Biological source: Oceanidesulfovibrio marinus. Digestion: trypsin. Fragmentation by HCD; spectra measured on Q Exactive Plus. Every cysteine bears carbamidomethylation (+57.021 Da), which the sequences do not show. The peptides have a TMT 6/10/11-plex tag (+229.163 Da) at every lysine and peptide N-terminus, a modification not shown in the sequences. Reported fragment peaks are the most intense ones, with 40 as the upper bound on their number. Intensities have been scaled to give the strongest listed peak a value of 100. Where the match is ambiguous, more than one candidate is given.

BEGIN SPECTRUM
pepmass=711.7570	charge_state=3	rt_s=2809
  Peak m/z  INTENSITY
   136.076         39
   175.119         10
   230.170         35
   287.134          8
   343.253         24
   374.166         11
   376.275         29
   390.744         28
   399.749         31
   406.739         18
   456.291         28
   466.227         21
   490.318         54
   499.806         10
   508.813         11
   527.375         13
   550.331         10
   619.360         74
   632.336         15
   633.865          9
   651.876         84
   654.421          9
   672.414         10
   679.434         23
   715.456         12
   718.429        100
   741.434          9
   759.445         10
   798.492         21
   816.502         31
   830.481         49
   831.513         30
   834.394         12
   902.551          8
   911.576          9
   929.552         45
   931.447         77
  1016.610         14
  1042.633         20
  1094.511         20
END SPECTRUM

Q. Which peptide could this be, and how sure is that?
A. IALSTTLSTNAIVENK
ID confidence: 0.99

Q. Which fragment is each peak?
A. intact tag (230.170), internal-TNA (287.134), b_1+ (343.253), internal-STNA (374.166), y_1+ (376.275), y_2+ (490.318), b_3+ (527.375), y_3+ (619.360), b_5+ (715.456), y_4+ (718.429), b_6-H2O+ (798.492), b_6+ (816.502), y_5+ (831.513), y_6+ (902.551), b_7-H2O+ (911.576), b_8+ (1016.610)
Probable second peptide in the scan: TILDSAVLYPSDAVSAER/3 at m/z 712.72, with y_1+ (175.119), y_6+ (632.336), b_4+ (672.414), b_5+ (759.445), b_6+ (830.481), y_8+ (834.394), b_7+ (929.552), y_9+ (931.447), b_8+ (1042.633), y_10+ (1094.511)